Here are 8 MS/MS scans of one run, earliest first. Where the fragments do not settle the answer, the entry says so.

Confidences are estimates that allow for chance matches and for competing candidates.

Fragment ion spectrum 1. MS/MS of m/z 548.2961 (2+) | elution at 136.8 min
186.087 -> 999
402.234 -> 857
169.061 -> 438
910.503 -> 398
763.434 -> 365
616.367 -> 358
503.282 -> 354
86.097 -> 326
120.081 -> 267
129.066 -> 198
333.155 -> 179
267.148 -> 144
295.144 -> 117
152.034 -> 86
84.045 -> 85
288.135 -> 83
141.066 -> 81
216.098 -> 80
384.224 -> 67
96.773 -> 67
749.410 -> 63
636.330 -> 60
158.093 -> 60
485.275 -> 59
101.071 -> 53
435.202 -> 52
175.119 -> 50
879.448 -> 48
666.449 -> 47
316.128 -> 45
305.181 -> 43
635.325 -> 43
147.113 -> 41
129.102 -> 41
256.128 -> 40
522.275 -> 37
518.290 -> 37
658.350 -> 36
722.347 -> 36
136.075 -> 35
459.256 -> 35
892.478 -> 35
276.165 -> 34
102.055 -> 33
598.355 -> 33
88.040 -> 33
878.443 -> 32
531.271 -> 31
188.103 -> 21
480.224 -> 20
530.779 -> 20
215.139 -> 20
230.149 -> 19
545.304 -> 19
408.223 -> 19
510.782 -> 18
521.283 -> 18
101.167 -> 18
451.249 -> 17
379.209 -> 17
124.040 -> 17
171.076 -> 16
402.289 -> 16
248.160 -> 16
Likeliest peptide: GQFFITPGTK
Confidence: 0.99
Alternatives: none close
Annotation: 147.11 (y1); 248.16 (y2); 305.18 (y3); 402.23 (y4); 503.28 (y5); 616.37 (y6); 763.43 (y7); 910.50 (y8); 186.09 (b2); 333.16 (b3); 480.22 (b4); 129.10 (y1-H2O); 230.15 (y2-H2O); 384.22 (y4-H2O); 485.28 (y5-H2O); 598.36 (y6-H2O); 510.78 (y9-H2O++); 169.06 (b2-NH3); 316.13 (b3-NH3); 158.09 (a2); 215.14 (internal-IT); 256.13 (internal-TPG); 267.15 (internal-FF-CO); 295.14 (internal-FF); 84.05 (imm(Q-NH3)); 86.10 (imm(L/I)); 101.07 (imm(Q)); 120.08 (imm(F))

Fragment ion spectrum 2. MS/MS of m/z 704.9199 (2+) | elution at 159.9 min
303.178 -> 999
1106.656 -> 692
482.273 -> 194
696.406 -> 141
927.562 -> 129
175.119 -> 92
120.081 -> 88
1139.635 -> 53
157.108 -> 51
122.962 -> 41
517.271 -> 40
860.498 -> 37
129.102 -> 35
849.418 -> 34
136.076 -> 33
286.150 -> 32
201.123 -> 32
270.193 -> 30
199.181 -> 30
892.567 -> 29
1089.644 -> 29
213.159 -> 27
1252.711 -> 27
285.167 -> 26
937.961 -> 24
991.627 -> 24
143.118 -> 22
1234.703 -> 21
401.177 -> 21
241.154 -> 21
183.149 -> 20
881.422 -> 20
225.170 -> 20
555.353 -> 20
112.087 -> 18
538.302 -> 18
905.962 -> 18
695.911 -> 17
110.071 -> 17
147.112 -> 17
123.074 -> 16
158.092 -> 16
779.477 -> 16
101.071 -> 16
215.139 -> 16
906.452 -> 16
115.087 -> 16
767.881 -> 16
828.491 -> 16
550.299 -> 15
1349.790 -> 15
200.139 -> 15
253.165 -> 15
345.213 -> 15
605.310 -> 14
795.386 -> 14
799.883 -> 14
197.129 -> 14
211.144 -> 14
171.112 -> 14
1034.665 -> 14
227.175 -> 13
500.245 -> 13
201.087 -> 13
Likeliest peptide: RLPDVVVLVDQR
Confidence: 0.65
Alternatives: RIPDVVVLVDQR, probability 0.35
These differ only by I and L, which have the same mass.
Annotation (best match): 175.12 (y1); 303.18 (y2); 517.27 (y4); 828.49 (y7); 927.56 (y8); 1139.64 (y10); 1252.71 (y11); 270.19 (b2); 482.27 (b4); 779.48 (b7); 892.57 (b8); 991.63 (b9); 1106.66 (b10); 1234.70 (b11); 157.11 (y1-H2O); 158.09 (y1-NH3); 285.17 (y2-H2O); 286.15 (y2-NH3); 401.18 (y3-NH3); 500.25 (y4-NH3); 253.17 (b2-NH3); 1089.64 (b10-NH3); 695.91 (precursor-H2O++); 696.41 (precursor-NH3++); 183.15 (internal-LP-CO); 211.14 (internal-LP); 213.16 (internal-VL); 101.07 (imm(Q)); 112.09 (imm(R-NH3))

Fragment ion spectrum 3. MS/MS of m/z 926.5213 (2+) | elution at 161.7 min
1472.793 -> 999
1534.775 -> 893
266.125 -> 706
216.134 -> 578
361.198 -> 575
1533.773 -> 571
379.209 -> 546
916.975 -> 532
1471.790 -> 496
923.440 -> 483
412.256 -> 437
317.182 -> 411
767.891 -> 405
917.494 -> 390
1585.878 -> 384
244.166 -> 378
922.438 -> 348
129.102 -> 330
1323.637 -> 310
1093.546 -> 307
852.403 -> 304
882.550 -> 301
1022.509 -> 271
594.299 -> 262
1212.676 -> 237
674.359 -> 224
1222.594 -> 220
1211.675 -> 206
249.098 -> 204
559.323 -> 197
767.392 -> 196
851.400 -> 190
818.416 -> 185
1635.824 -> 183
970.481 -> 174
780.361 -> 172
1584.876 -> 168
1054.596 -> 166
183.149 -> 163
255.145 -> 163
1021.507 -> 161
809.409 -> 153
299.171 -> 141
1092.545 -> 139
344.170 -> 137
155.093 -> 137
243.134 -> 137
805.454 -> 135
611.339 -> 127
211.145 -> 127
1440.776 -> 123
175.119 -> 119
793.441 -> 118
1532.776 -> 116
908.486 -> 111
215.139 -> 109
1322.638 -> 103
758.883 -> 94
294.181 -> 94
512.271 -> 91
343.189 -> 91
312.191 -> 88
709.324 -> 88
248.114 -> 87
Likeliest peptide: EILEGQKGDPLLFPAPK
Confidence: 0.90
Alternatives: none close
Annotation: 244.17 (y2); 412.26 (y4); 559.32 (y5); 882.55 (y8); 1054.60 (y10); 805.45 (y15++); 243.13 (b2); 970.48 (b9); 1440.78 (b13); 129.10 (y1-H2O); 215.14 (a2)

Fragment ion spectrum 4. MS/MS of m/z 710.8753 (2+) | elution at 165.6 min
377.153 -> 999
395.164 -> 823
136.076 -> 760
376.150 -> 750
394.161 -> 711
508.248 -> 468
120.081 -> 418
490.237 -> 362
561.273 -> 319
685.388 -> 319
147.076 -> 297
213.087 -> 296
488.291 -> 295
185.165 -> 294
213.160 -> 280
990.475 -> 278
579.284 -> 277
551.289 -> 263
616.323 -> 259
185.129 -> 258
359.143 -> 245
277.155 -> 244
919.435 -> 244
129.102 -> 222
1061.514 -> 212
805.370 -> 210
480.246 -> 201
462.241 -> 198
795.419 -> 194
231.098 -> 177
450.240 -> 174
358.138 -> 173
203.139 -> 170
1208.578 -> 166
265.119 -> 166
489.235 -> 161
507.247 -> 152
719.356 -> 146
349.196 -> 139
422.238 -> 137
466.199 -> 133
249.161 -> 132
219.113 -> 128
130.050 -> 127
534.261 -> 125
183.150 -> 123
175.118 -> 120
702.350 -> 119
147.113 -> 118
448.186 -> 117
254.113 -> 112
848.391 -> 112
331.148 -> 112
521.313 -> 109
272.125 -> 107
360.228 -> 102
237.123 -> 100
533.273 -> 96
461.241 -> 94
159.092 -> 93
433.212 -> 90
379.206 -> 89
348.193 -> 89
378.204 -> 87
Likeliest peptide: VLFAAAEC[Carbamidomethyl]APMIK
Confidence: 0.99
Alternatives: none close
Annotation: 147.11 (y1); 488.29 (y4); 719.36 (y6); 848.39 (y7); 919.44 (y8); 990.48 (y9); 1061.51 (y10); 1208.58 (y11); 213.16 (b2); 360.23 (b3); 129.10 (y1-H2O); 185.17 (a2); 702.35 (precursor-NH3++); 120.08 (imm(F))

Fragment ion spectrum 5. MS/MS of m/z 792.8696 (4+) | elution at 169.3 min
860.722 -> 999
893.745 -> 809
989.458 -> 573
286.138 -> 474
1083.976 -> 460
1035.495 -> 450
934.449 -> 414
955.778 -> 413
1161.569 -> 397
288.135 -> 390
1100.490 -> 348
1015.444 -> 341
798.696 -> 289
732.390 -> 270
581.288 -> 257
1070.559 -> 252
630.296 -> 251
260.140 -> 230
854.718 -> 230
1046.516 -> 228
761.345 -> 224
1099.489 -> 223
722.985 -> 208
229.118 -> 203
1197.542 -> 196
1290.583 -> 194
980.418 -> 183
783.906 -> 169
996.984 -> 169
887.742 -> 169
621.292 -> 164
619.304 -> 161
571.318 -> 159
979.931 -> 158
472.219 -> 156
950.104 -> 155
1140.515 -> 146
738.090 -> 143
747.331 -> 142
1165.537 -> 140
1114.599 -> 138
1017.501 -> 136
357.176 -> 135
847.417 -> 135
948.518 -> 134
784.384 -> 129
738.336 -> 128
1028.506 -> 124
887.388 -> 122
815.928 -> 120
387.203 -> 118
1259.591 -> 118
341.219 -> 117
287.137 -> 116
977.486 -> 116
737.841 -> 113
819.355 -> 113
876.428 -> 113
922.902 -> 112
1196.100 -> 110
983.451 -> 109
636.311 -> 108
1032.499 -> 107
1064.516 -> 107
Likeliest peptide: TTTWVWNLHANAHDFDSHTSDLEEVSR
Confidence: 0.99
Alternatives: none close
Annotation: 619.30 (y5); 732.39 (y6); 847.42 (y7); 934.45 (y8); 1035.50 (y9); 1259.59 (y11); 630.30 (y11++); 761.35 (y13++); 887.39 (y15++); 922.90 (y16++); 979.93 (y17++); 1015.44 (y18++); 1083.98 (y19++); 722.99 (y19+++); 1140.52 (y20++); 1197.54 (y21++); 798.70 (y21+++); 1290.58 (y22++); 860.72 (y22+++); 955.78 (y24+++); 989.46 (y25+++); 893.75 (b23+++); 621.29 (y11-H2O++); 286.14 (b3-H2O); 472.22 (b4-H2O); 229.12 (internal-DL); 260.14 (internal-TW-CO); 288.14 (internal-TW); 387.20 (internal-TWV)

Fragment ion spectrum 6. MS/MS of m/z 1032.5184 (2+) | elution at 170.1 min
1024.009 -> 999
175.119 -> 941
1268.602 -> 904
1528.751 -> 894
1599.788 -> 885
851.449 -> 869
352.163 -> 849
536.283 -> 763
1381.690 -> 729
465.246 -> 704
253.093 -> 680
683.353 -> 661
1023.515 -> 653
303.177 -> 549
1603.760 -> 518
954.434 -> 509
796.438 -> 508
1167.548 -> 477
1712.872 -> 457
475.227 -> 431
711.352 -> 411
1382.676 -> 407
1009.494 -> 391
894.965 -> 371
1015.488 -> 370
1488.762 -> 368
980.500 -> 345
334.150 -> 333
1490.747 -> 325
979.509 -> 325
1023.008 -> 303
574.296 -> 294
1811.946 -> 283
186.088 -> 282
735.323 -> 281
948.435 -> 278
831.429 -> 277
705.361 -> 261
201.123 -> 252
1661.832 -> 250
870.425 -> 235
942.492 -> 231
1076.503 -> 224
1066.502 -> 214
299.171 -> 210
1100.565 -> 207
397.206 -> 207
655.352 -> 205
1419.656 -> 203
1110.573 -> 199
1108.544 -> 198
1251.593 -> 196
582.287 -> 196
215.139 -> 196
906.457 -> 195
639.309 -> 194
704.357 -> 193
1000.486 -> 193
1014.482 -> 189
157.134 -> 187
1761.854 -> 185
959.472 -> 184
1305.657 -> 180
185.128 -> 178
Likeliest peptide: HDVIAFLTNVNEHVGDAGR
Confidence: 0.99
Alternatives: none close
Annotation: 175.12 (y1); 303.18 (y3); 475.23 (y5); 574.30 (y6); 711.35 (y7); 954.43 (y9); 1167.55 (y11); 1268.60 (y12); 1381.69 (y13); 1528.75 (y14); 1599.79 (y15); 1712.87 (y16); 1811.95 (y17); 253.09 (b2); 352.16 (b3); 465.25 (b4); 536.28 (b5); 683.35 (b6); 796.44 (b7); 1490.75 (b13); 1761.85 (b16); 334.15 (b3-H2O); 1023.52 (precursor-H2O++); 1024.01 (precursor-NH3++); 157.13 (internal-IA-CO); 185.13 (internal-IA); 215.14 (internal-LT)

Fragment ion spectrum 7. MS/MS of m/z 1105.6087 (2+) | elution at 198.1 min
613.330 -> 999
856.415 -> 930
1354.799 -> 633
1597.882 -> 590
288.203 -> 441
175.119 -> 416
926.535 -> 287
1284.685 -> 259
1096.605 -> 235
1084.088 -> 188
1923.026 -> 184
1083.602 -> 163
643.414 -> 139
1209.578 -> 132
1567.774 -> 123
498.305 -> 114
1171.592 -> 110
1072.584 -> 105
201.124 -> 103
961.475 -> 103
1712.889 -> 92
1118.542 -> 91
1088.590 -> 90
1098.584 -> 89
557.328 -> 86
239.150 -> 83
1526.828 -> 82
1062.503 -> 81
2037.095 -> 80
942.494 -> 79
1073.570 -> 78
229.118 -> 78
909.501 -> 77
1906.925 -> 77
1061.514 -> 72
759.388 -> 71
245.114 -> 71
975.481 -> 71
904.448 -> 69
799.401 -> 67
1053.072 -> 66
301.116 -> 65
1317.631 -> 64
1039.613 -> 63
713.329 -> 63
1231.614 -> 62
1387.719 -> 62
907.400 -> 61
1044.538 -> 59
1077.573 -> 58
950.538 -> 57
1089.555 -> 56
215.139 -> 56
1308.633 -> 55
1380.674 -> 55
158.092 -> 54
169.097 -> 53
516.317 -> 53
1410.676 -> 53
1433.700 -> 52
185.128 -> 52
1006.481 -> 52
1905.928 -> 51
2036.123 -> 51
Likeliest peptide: VRIEDAGDTTLLPGELIELR
Confidence: 0.90
Alternatives: none close
Annotation: 175.12 (y1); 288.20 (y2); 643.41 (y5); 926.54 (y8); 1039.61 (y9); 1354.80 (y12); 1526.83 (y14); 1597.88 (y15); 1712.89 (y16); 498.31 (b4); 613.33 (b5); 856.42 (b8); 1171.59 (b11); 1284.69 (b12); 1567.77 (b15); 1923.03 (b18); 2036.12 (b19); 158.09 (y1-NH3); 909.50 (y8-NH3); 239.15 (b2-NH3); 1096.61 (precursor-H2O++); 215.14 (internal-TL)

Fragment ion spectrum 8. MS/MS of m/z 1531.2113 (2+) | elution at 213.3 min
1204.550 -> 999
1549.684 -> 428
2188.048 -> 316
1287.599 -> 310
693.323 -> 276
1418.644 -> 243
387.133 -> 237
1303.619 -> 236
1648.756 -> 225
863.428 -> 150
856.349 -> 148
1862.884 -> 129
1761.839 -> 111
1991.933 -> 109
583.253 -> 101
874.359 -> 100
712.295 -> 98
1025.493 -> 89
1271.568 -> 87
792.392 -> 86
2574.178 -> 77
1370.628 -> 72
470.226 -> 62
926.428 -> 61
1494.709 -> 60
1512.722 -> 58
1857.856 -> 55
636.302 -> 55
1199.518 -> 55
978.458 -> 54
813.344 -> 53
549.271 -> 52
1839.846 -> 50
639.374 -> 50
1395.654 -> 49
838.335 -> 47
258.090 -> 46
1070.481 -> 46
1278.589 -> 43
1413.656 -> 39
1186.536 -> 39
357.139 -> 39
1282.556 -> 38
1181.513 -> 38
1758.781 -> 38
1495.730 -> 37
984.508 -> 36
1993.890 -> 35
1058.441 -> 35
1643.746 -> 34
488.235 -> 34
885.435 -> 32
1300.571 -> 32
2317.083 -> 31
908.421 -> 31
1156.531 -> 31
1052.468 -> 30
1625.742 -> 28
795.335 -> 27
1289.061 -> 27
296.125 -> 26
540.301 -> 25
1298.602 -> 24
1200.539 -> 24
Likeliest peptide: TIDGTPC[Carbamidomethyl]EPVETLVMDVP[Oxidation]EEAVGGC[Carbamidomethyl]IEK
Confidence: 0.90
Alternatives: none close
Annotation: 549.27 (y4); 1204.55 (y11); 1303.62 (y12); 1418.64 (y13); 1549.68 (y14); 1648.76 (y15); 1761.84 (y16); 1862.88 (y17); 1991.93 (y18); 2188.05 (y20); 2317.08 (y21); 2574.18 (y23); 1287.60 (y23++); 488.24 (b5); 874.36 (b8); 1070.48 (b10); 1199.52 (b11); 1300.57 (b12); 1413.66 (b13); 1512.72 (b14); 1758.78 (b16); 1857.86 (b17); 1186.54 (y11-H2O); 1278.59 (y23-H2O++); 470.23 (b5-H2O); 856.35 (b8-H2O); 1052.47 (b10-H2O); 1181.51 (b11-H2O); 1282.56 (b12-H2O); 1395.65 (b13-H2O); 1494.71 (b14-H2O); 1625.74 (b15-H2O); 1839.85 (b17-H2O); 258.09 (internal-PC[Carbamidomethyl]); 387.13 (internal-PC[Carbamidomethyl]E); 540.30 (internal-PVETL); 583.25 (internal-PC[Carbamidomethyl]EPV); 639.37 (internal-PVETLV); 712.30 (internal-PC[Carbamidomethyl]EPVE)

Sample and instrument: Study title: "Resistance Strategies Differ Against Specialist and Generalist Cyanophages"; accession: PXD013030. Experimental condition: organism: Synechococcus; treatment: cyanophage infection. The enzyme used for digestion was trypsin. How were the spectra acquired? On Q Exactive, using HCD.